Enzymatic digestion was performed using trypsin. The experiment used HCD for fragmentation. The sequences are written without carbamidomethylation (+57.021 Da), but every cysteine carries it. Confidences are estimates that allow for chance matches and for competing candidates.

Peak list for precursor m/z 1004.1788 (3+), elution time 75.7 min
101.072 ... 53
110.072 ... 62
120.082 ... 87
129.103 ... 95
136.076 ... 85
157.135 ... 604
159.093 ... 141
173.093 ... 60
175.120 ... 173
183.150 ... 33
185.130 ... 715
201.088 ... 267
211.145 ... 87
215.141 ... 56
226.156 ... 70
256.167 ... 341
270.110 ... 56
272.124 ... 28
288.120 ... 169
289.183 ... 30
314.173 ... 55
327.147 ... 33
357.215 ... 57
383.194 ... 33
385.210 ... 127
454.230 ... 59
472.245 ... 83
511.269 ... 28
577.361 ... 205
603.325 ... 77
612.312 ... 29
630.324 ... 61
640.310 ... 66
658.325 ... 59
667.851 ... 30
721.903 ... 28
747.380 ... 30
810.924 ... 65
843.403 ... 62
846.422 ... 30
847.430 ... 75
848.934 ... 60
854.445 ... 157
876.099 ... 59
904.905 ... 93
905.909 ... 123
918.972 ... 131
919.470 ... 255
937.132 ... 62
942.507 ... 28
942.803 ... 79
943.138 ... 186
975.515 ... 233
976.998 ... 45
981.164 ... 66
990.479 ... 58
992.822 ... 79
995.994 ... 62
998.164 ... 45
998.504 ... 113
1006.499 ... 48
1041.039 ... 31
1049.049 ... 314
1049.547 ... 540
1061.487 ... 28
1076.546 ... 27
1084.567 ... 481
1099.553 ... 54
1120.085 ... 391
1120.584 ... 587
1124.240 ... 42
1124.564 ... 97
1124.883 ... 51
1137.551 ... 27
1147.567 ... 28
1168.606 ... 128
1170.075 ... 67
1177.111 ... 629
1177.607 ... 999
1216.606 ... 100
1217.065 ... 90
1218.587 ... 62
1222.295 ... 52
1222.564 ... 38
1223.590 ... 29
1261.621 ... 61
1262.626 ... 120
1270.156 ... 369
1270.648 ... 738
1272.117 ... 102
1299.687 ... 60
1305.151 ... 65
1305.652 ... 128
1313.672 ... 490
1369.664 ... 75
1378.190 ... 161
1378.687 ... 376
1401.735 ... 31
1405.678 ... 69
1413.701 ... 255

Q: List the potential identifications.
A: ALAESWNAAFLESSAKENQTAVDVFRR
Posterior probability: 0.99
Other candidates: -

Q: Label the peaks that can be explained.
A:
101.072  Imm-Q
120.082  Imm-F
157.135  a2
159.093  Imm-W
173.093  int TA
175.120  y1
185.130  b2
201.088  int AE
256.167  b3
270.110  int AES-H2O
288.120  int AES
289.183  y4++
314.173  int LAE
357.215  a4
385.210  b4
454.230  b5-H2O
472.245  b5
577.361  y4
603.325  y10++
640.310  b6-H2O
658.325  b6
667.851  y11++
810.924  y14++
843.403  b8
854.445  y15++
918.972  y16++
919.470  y16++ isotope
942.803  y25+++
943.138  y25+++ isotope
975.515  y17++
998.164  precursor-H2O+++
998.504  precursor-NH3+++
1049.049  y18++
1049.547  y18++ isotope
1084.567  y19++
1120.085  y20++
1120.584  y20++ isotope
1168.606  y21-NH3++
1177.111  y21++
1177.607  y21++ isotope
1261.621  y22-NH3++
1270.156  y22++
1270.648  y22++ isotope
1305.151  y23-NH3++
1305.652  y23-NH3++ isotope
1313.672  y23++
1369.664  y24-NH3++
1378.190  y24++
1378.687  y24++ isotope
1413.701  y25++